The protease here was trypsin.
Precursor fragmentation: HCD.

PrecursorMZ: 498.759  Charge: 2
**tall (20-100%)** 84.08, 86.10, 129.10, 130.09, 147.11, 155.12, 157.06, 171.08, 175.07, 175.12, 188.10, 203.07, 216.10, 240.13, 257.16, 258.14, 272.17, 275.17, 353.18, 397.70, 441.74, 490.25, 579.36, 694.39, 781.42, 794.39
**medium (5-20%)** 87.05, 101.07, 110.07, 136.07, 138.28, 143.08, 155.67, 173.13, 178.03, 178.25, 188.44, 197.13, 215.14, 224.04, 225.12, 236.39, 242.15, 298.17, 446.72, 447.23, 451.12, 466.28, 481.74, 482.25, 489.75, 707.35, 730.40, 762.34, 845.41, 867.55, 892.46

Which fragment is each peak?
mz,ion
175.12,y1
466.28,y3
579.36,y4
694.39,y5
781.42,y6
441.74,y7^2
216.10,b2
87.05,a1
188.10,a2
489.75,parent-H2O^2
490.25,parent-NH3^2
84.08,Imm-K-NH3
86.10,Imm-L/I
136.07,Imm-Y

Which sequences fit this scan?
NTSDLYKR [very high]

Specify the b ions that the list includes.
b2.

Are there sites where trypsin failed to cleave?
After K7; 1 in total.

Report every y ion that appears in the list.
y1, y3, y4, y5, y6 and y7.